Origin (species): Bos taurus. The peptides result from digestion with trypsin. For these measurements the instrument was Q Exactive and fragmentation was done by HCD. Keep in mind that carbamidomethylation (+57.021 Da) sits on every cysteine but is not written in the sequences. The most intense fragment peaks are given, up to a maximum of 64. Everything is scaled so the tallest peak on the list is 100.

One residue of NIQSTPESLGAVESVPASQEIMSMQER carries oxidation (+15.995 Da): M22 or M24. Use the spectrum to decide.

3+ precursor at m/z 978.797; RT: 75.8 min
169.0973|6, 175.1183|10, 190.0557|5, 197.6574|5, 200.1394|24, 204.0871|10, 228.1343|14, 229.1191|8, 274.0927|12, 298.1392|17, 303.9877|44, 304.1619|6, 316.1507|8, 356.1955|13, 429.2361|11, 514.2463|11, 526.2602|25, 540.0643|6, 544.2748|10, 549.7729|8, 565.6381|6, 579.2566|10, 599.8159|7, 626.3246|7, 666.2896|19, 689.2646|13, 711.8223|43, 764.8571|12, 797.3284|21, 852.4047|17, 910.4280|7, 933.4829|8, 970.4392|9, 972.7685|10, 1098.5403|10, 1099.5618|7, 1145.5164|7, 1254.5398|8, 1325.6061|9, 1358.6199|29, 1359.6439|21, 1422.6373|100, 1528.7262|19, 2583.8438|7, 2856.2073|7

The position is M24, as in NIQSTPESLGAVESVPASQEIMSM[Oxidation]QER. Putting the modification on M24 matches y4 at 579.2566 and y5 at 666.2896; putting it on M22 does not.

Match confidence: 0.99
Explained peaks: 169.0973 = internal PA; 175.1183 = y1; 200.1394 = a2; 228.1343 = b2; 229.1191 = internal VE; 298.1392 = internal VES-H2O; 304.1619 = y2; 316.1507 = internal VES; 356.1955 = b3; 526.2602 = b5-H2O; 544.2748 = b5; 579.2566 = y4; 666.2896 = y5; 711.8223 = y12++; 797.3284 = y6; 1098.5403 = b11; 1254.5398 = y10; 1422.6373 = y12